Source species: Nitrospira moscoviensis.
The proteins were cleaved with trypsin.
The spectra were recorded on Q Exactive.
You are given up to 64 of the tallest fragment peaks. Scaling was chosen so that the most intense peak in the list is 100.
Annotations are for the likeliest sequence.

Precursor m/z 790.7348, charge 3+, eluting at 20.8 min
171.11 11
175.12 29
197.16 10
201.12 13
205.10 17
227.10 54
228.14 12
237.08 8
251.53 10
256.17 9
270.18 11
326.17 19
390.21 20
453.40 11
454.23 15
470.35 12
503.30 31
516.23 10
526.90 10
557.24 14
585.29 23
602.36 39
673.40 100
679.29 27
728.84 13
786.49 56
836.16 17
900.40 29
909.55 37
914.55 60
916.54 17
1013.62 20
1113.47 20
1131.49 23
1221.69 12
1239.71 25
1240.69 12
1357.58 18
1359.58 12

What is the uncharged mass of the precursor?
First m/z − 1.00728, then × 3: 2369.183 Da.

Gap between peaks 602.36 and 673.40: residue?
That is a gap of 71.04, so it matches alanine (A) (residue mass 71.04).

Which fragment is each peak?
175.12,y1
390.21,y3
503.30,y4
602.36,y5
673.40,y6
786.49,y7
914.55,y8
1013.62,y9
1239.71,y11
585.29,b4
900.40,b7
1131.49,b10
1357.58,b12
679.29,b12(2+)
728.84,b13(2+)
1221.69,y11-H2O
1113.47,b10-H2O
557.24,b10-H2O(2+)
171.11,AV internal
227.10,PE internal
228.14,VQ internal
326.17,PEV internal
454.23,PEVQ internal

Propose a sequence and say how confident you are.
YRQHEADSGSPEVQIAVLTNR
Confidence: confident
Competing matches: none in contention

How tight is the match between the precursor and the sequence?
The calculated m/z comes out at 790.7314, for an error of +4.3 ppm.

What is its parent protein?
Small ribosomal subunit protein uS15 (rpsO, A0A0K2GIR7), residues 15 to 35.

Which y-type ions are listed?
y1, y3, y4, y5, y6, y7, y8, y9 and y11.